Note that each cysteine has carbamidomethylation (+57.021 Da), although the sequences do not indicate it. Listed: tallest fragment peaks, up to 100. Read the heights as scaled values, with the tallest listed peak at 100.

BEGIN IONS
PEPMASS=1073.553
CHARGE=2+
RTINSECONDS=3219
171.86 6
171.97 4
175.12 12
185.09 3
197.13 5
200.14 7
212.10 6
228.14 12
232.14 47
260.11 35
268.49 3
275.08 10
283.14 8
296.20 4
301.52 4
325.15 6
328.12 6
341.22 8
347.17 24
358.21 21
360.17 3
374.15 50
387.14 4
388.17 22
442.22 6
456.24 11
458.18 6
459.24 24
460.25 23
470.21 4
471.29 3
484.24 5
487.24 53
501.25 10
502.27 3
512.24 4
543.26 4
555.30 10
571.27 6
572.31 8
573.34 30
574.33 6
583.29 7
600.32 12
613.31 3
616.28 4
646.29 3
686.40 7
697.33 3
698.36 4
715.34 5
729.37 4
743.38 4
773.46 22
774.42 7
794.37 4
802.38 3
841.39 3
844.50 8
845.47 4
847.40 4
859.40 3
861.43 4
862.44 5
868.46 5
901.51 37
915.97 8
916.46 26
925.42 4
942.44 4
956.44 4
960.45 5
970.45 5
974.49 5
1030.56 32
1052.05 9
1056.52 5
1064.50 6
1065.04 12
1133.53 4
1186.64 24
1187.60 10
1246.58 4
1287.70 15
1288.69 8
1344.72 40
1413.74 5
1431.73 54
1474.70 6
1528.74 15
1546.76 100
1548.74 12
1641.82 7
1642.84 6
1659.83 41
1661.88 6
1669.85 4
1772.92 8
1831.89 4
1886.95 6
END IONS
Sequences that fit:
1. VCNLIDSGTK[Formyl]EGASILLDGR	0.90
Calculated monoisotopic mass: 2145.0736 Da; Explained intensity: 69%; Bond coverage: 17 of 19; Protein match: Methylmalonate-semialdehyde/malonate-semialdehyde dehydrogenase [acylating], mitochondrial (ALDH6A1, Q02252); Measured neutral mass: 2145.091 Da; Order taken from the database: V1-C2, S14-I15
What each peak is: 175.12: y(1); 200.14: int(NL-CO); 228.14: int(NL); 232.14: y(2); 260.11: b(2); 275.08: int(CN); 347.17: y(3); 374.15: b(3); 388.17: int(CNL); 459.24: a(4); 460.25: y(4); 470.21: b(4)-NH3; 487.24: b(4); 501.25: int(CNLI); 573.34: y(5); 583.29: b(5)-NH3; 600.32: b(5); 697.33: b(6)-H2O; 715.34: b(6); 773.46: y(7); 802.38: b(7); 841.39: b(8)-H2O; 844.50: y(8); 859.40: b(8); 901.51: y(9); 942.44: b(9)-H2O; 960.45: b(9); 1030.56: y(10); 1065.04: p-NH3^2; 1186.64: y(11); 1287.70: y(12); 1344.72: y(13); 1413.74: y(14)-H2O; 1431.73: y(14); 1528.74: y(15)-H2O; 1546.76: y(15); 1642.84: y(16)-NH3; 1659.83: y(16); 1772.92: y(17)

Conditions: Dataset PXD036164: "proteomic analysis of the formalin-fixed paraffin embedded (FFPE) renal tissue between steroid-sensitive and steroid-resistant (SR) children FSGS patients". The sample comes from Homo sapiens. Sample details: material: kidney biopsy, formalin-fixed paraffin-embedded; clinical group: focal segmental glomerulosclerosis (children). Digestion protease: trypsin. The measurements used Q Exactive HF as the mass spectrometer and HCD for fragmentation.